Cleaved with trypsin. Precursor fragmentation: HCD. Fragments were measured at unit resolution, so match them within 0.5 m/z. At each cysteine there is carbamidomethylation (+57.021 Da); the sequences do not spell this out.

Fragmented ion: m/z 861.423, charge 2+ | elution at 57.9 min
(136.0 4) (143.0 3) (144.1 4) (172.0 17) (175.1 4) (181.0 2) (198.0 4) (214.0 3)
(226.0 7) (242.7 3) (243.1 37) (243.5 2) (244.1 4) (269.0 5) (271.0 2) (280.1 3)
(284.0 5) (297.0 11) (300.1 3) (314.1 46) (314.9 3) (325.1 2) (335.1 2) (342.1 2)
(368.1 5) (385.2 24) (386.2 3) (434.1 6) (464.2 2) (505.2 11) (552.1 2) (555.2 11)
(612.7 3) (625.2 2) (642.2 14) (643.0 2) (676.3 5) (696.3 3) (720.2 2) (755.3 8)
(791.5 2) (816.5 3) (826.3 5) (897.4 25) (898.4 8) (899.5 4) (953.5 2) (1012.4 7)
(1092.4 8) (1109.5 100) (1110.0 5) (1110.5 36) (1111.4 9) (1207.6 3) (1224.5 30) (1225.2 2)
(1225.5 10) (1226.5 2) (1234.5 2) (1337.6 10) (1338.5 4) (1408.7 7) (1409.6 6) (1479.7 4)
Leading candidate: [Carbamyl]-QAAAIDPDAALHAVCR
Posterior probability: 90%
Molecular formula: C71H116N24O24S | Observed mass: 1720.831 Da
Ion assignments:
| m/z | ion |
|---|---|
| 144.1 | a1 |
| 172.0 | b1 |
| 175.1 | y1 |
| 226.0 | b2-NH3 |
| 243.1 | b2 |
| 297.0 | b3-NH3 |
| 314.1 | b3 |
| 335.1 | y2 |
| 368.1 | b4-NH3 |
| 385.2 | b4 |
| 386.2 | b4 M+1 |
| 434.1 | y3 |
| 505.2 | y4 |
| 555.2 | y10 2+ |
| 625.2 | y5-NH3 |
| 642.2 | y5 |
| 755.3 | y6 |
| 826.3 | y7 |
| 897.4 | y8 |
| 898.4 | y8 M+1 |
| 1012.4 | y9 |
| 1092.4 | y10-NH3 |
| 1109.5 | y10 |
| 1207.6 | y11-NH3 |
| 1224.5 | y11 |
| 1337.6 | y12 |
| 1338.5 | y12 M+1 |
| 1408.7 | y13 |
| 1409.6 | y13 M+1 |
| 1479.7 | y14 |